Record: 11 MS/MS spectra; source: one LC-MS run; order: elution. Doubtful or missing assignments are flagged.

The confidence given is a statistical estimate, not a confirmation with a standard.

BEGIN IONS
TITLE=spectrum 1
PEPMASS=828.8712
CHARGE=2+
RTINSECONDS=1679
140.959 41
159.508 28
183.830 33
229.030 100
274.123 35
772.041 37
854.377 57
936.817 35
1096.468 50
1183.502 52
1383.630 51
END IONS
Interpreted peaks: 854.377 is y8 | 1096.468 is y10 | 1183.502 is y11 | 1383.630 is y13 | 274.123 is b2
Candidate: LC[+57.0215]SLSNQTESSSSEK (90%)
Formula: C64H109N19O30S
Neutral mass: 1655.728 Da

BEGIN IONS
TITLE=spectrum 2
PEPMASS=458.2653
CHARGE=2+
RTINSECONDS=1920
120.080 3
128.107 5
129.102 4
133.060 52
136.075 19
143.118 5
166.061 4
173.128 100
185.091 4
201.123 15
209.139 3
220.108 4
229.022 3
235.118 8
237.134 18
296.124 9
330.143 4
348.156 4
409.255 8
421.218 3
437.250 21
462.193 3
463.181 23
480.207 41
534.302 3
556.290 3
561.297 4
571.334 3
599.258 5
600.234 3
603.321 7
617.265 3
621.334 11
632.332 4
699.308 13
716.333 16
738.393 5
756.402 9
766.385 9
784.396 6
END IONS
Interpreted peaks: 561.297 is y6 | 632.332 is y7 | 129.102 is y1-H2O | 143.118 is a2
Candidate: GILAGATANK (60%)
Neutral mass: 914.516 Da

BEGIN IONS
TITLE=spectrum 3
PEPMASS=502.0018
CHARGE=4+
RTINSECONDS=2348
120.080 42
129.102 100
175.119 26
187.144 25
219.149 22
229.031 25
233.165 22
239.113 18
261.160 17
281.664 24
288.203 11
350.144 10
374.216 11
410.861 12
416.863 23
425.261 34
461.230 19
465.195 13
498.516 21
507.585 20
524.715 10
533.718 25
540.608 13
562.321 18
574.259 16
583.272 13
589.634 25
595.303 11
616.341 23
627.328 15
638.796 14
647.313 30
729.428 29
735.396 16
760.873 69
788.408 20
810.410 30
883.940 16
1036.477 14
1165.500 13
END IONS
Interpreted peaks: 175.119 is y1 | 374.216 is y3 | 616.341 is y5 | 729.428 is y6 | 883.940 is y15²⁺ | 589.634 is y15³⁺ | 239.113 is b2 | 465.195 is b8²⁺ | 533.718 is b9²⁺ | 638.796 is b11²⁺ | 350.144 is b6-H2O²⁺ | 524.715 is b9-H2O²⁺
Candidate: HTPEDHPDHPLLLEAQR (90%)
Formula: C87H133N27O28
Neutral mass: 2003.978 Da

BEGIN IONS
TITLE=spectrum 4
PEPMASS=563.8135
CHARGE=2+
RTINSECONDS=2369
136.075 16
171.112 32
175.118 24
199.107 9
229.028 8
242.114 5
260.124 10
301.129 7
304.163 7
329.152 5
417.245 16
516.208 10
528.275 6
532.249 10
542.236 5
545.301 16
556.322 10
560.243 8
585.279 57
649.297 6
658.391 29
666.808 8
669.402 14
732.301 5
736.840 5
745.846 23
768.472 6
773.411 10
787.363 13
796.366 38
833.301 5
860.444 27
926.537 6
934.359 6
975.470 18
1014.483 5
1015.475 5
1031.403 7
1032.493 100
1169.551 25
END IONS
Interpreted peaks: 175.118 is y1 | 556.322 is y5 | 669.402 is y6 | 768.472 is y7 | 926.537 is y9 | 260.124 is a3
Candidate: AESAVIVANPR (90%)
Formula: C48H83N15O16
Neutral mass: 1125.612 Da

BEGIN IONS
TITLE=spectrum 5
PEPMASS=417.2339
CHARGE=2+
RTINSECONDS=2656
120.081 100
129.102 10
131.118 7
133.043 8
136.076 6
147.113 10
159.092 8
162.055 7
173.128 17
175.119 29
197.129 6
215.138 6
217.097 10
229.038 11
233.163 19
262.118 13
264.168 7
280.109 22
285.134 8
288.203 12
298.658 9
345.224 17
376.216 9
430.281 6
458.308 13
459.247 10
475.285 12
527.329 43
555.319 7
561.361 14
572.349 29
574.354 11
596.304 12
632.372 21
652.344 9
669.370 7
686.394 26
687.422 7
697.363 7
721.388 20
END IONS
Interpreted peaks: 175.119 is y1 | 288.203 is y2 | 345.224 is y3 | 458.308 is y4 | 572.349 is y5 | 686.394 is y6 | 262.118 is b2 | 555.319 is y5-NH3 | 669.370 is y6-NH3 | 120.081 is F immonium
Candidate: FNNLGLR (99%)
Formula: C37H60N12O10
Neutral mass: 832.453 Da

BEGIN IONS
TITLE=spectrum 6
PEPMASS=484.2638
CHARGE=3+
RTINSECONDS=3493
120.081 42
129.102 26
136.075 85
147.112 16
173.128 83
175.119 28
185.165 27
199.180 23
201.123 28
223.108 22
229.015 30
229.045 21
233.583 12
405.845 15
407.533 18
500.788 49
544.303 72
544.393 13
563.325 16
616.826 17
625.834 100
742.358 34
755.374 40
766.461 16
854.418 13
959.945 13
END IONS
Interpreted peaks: 175.119 is y1 | 766.461 is y7 | 500.788 is y9²⁺ | 544.303 is y10²⁺ | 625.834 is y11²⁺ | 201.123 is b2 | 616.826 is y11-H2O²⁺ | 173.128 is a2 | 136.075 is Y immonium
Candidate: SLYSYAGLAPRPR (90%)
Formula: C66H103N19O18
Neutral mass: 1449.770 Da

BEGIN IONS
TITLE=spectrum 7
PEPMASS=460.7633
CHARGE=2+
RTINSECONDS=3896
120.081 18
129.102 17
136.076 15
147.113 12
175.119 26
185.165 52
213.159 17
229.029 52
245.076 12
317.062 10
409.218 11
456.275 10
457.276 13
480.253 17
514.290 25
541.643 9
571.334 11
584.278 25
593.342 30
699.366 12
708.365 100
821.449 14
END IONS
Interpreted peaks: 175.119 is y1 | 409.218 is y3 | 480.253 is y4 | 593.342 is y5 | 708.365 is y6 | 821.449 is y7 | 213.159 is b2 | 185.165 is a2 | 120.081 is F immonium
Candidate: VIDLAFSR (99%)
Formula: C42H69N11O12
Neutral mass: 919.512 Da

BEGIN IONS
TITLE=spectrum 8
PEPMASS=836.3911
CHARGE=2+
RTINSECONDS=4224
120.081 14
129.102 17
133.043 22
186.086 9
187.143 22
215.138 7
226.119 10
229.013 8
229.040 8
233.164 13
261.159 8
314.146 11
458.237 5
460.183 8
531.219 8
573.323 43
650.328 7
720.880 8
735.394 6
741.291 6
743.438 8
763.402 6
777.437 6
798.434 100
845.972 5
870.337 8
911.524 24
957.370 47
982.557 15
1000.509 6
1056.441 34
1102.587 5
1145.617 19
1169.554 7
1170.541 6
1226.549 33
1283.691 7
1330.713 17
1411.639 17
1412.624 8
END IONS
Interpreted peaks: 741.291 is y5 | 870.337 is y6 | 957.370 is y7 | 1056.441 is y8 | 1226.549 is y10 | 1411.639 is y12 | 261.159 is b2 | 233.164 is a2 | 120.081 is F immonium | 133.043 is C(cam) immonium
Candidate: LFGQGLVSEC[+57.0215]NYER (90%)
Formula: C72H110N20O24S
Neutral mass: 1670.768 Da

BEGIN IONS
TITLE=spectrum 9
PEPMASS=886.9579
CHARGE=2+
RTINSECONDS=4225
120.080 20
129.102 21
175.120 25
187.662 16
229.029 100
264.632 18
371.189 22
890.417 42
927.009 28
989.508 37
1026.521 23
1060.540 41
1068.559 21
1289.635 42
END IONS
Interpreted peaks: 175.120 is y1 | 890.417 is y8 | 989.508 is y9 | 1060.540 is y10 | 1289.635 is y12 | 371.189 is b4
Candidate: IAADITQAVSLSQGNER (90%)
Formula: C73H125N23O28
Neutral mass: 1771.901 Da

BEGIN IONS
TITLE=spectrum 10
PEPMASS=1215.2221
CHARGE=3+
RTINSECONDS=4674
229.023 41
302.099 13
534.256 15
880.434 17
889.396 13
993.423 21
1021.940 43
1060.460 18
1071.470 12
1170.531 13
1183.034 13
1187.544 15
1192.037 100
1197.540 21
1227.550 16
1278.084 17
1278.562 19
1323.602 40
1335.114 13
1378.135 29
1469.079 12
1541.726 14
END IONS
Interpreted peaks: 880.434 is y9 | 1323.602 is y14 | 993.423 is y20²⁺ | 1021.940 is y21²⁺ | 1071.470 is y22²⁺ | 1192.037 is y25²⁺ | 1227.550 is y26²⁺ | 1278.084 is y27²⁺ | 1378.135 is y29²⁺ | 1541.726 is y33²⁺ | 302.099 is b3 | 889.396 is b9 | 1183.034 is y25-H2O²⁺
Candidate: GDEFLGGNVSLTAPGSVGPPDESHPGSSDSSASQSSVK (90%)
Formula: C151H235N43O62
Neutral mass: 3642.644 Da

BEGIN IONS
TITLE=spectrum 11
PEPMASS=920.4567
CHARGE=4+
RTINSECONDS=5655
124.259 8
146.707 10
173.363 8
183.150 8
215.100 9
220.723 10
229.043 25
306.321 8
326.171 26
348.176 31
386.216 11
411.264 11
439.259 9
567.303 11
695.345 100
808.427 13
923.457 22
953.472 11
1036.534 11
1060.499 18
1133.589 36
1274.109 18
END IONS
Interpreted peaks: 386.216 is y3 | 695.345 is y6 | 348.176 is y6²⁺ | 808.427 is y7 | 923.457 is y8 | 1036.534 is y9 | 1133.589 is y10 | 567.303 is y10²⁺ | 215.100 is b2 | 1060.499 is b19²⁺ | 326.171 is int. PID
Candidate: DVNPSILFSSHQEHQDTLALGGQAPIDIPPDNPR (60%)
Neutral mass: 3677.798 Da

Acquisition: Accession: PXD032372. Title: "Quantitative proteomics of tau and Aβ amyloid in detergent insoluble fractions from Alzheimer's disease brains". The sample was prepared from Homo sapiens. Sarkosyl-insoluble pellets from frontal cortex of Alzheimer's disease brains were analysed by quantitative proteomics to measure amyloid-beta and tau peptides and their modifications. All runs are from AD brains; there is no control group. The sample: material: frontal cortex; clinical group: Alzheimer's disease. Proteolytic enzyme: trypsin. Fragment spectra were generated by HCD and measured on Orbitrap Eclipse.